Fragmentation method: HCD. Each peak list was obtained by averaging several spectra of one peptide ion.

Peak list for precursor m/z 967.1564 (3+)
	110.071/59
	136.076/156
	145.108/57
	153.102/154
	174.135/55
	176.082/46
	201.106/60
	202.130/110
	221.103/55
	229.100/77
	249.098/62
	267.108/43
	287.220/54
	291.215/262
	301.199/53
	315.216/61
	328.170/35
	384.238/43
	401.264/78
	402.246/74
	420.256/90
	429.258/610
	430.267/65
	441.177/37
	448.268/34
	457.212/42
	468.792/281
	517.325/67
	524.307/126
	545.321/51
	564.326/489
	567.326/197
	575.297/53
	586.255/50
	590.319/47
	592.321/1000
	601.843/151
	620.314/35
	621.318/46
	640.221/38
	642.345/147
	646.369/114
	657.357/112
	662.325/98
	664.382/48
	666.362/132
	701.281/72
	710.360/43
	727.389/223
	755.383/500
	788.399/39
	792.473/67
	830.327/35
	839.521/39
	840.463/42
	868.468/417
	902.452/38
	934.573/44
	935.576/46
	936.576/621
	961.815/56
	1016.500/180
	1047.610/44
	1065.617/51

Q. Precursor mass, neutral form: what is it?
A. By the relation M = (m/z − 1.00728) × 3, M is 2898.447 Da.

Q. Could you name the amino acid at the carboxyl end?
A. Lysine, i.e. K.

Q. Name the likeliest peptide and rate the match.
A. [iTRAQ4plex]-GLNYYLPMVEEDEHEPK[iTRAQ4plex]FEK[iTRAQ4plex] (0.99)

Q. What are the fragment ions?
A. 291.215: y1, 420.256: y2, 567.326: y3, 839.521: y4, 936.576: y5, 468.792: y5^2, 1065.617: y6, 601.843: y7^2, 666.362: y8^2, 788.399: y10^2, 902.452: y12^2, 1016.500: y14^2, 202.130: b1, 315.216: b2, 429.258: b3, 592.321: b4, 755.383: b5, 868.468: b6, 402.246: y2-H2O, 1047.610: y6-H2O, 524.307: y6-H2O^2, 657.357: y8-H2O^2, 575.297: b4-NH3, 174.135: a1, 287.220: a2, 401.264: a3, 564.326: a4, 727.389: a5, 840.463: a6, 201.106: int PM-CO, 229.100: int PM, 249.098: int EH-H2O, 267.108: int EH, 328.170: int PMV, 441.177: int NYY, 457.212: int PMVE, 517.325: int PK[iTRAQ4plex]F, 586.255: int PMVEE, 646.369: int EPK[iTRAQ4plex]F, 701.281: int PMVEED, 110.071: immonium H, 136.076: immonium Y, 145.108: cleaved tag, 430.267: b3 iso1

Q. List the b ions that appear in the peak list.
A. b1, b2, b3, b4, b5 and b6.